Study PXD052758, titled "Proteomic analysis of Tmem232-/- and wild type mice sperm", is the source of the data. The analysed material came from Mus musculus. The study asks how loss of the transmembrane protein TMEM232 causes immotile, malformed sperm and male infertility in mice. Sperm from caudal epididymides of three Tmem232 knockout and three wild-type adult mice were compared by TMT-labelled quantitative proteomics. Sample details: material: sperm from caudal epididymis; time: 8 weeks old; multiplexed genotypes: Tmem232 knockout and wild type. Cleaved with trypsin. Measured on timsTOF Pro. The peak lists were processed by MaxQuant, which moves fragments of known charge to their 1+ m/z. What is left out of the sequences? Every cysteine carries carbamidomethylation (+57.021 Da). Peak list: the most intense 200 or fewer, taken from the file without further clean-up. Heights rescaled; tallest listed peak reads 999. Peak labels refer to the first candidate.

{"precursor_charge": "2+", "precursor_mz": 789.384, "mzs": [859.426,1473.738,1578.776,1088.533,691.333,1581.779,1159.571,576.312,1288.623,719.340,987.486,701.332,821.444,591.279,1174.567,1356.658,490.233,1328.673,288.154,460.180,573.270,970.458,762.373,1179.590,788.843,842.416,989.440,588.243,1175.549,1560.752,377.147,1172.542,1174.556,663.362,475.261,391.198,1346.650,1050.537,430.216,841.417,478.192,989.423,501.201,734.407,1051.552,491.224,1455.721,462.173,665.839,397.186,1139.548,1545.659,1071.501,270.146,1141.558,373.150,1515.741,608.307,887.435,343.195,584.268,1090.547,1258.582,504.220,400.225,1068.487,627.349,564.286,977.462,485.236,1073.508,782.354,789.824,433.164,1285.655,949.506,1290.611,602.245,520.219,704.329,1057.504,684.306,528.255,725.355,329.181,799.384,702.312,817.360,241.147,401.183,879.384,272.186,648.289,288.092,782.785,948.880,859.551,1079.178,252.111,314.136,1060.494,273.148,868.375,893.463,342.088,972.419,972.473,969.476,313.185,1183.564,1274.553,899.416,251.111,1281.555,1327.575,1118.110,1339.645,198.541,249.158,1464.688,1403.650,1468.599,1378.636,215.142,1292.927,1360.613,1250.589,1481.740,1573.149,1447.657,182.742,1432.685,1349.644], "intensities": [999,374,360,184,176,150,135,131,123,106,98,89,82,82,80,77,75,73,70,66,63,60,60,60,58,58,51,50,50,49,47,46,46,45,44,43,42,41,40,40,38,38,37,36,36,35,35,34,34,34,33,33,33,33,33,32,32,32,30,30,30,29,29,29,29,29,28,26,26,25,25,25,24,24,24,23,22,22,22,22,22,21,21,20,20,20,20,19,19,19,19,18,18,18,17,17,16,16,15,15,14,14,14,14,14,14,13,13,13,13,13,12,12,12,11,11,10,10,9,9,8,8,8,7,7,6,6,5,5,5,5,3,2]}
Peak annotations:
475.26	y4
576.31	y5
691.33	y6
762.37	y7
859.43	y8
430.22	y8^2
987.49	y9
1088.53	y10
1159.57	y11
1290.61	y12
1464.69	y14
288.15	b3
490.23	b5
591.28	b6
719.34	b7
887.44	b9
1403.65	b14
841.42	y8-H2O
969.48	y9-H2O
970.46	y9-NH3
485.24	y9-H2O^2
1071.50	y10-NH3
1141.56	y11-H2O
1360.61	y13-NH3
1447.66	y14-NH3
270.15	b3-H2O
401.18	b4-H2O
573.27	b6-H2O
701.33	b7-H2O
702.31	b7-NH3
377.15	int SSMA
584.27	int PAN(deam)TQA
Plausible peptides:
  ISSMATQPAN(deam)TQATR 0.99
PTMs: deamidation on N10 | Molecular formula: C63H108N20O25S | Theoretical neutral mass: 1576.7515 Da | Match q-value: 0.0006 | Protein's organism: Mus musculus | Precursor neutral mass: 1576.753 Da